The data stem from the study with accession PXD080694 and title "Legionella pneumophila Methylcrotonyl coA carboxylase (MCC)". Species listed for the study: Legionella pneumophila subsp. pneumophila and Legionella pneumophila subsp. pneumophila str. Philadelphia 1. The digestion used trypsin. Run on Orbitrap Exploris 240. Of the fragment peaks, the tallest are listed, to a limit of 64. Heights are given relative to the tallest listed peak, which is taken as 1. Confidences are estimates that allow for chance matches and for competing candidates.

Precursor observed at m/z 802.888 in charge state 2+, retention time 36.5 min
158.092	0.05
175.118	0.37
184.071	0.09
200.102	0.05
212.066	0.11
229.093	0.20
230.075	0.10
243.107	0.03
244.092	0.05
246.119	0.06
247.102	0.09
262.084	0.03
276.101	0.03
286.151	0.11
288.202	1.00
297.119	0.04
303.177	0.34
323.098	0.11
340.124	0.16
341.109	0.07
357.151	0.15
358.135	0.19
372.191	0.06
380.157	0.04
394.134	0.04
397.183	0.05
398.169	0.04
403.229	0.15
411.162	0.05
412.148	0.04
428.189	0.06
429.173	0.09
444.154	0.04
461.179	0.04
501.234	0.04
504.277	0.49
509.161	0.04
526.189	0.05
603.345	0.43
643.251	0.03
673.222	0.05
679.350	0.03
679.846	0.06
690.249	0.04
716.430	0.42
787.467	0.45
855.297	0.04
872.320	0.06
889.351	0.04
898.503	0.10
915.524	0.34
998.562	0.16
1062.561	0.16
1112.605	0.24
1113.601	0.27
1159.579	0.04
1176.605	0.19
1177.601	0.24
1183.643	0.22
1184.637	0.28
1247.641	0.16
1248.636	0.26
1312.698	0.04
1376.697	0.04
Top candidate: NNQ(+0.98)ANM(+15.99)QALVTDLR
Confidence in the match: 80%
Other contenders: NN(+0.98)QANM(+15.99)QALVTDLR (15%)
Source protein: Propionyl CoA carboxylase beta subunit (lpg1827, Q5ZUH1)
Protein's organism: Legionella pneumophila
Fragment matches (best match): y1-NH3 at 158.09, y1 at 175.12, internal-QA at 200.10, b2-NH3 at 212.07, b2 at 229.09, internal-NQ(+0.98) at 244.09, internal-NM(+15.99) at 262.08, internal-M(+15.99)Q at 276.10, y2 at 288.20, b3-H2O at 340.12, b3-NH3 at 341.11, b3 at 358.14, y3 at 403.23, b4-H2O at 411.16, b4-NH3 at 412.15, b4 at 429.17, internal-ANM(+15.99)Q at 461.18, y4 at 504.28, b5-NH3 at 526.19, y5 at 603.35, b6-NH3 at 673.22, y12-H2O++ at 679.85, b6 at 690.25, y6 at 716.43, y7 at 787.47, b8-NH3 at 872.32, b8 at 889.35, y8-NH3 at 898.50, y8 at 915.52, y9-CH4SO at 998.56, y9 at 1062.56, y10-CH4SO at 1112.61, y10-CH4SO iso1 at 1113.60, y10-NH3 at 1159.58, y10 at 1176.61, y10 iso1 at 1177.60, y11-CH4SO at 1183.64, y11-CH4SO iso1 at 1184.64, y11 at 1247.64